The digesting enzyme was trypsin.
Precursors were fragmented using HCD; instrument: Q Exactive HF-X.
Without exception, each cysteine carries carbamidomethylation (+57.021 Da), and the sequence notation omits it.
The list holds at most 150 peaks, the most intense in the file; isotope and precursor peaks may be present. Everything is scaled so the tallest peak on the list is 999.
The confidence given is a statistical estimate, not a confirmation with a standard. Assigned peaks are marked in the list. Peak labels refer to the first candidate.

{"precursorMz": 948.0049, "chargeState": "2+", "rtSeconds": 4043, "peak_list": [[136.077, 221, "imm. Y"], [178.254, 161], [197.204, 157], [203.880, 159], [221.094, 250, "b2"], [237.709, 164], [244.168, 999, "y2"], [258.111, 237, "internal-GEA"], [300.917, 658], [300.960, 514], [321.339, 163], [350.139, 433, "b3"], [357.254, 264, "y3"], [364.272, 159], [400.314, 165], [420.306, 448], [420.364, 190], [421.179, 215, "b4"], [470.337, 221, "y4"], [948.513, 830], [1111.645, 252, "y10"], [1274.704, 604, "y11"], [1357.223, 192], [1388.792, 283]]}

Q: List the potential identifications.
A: YGEASLYNDALDILLPK (confidence 99%)

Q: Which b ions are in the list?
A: b2, b3 and b4.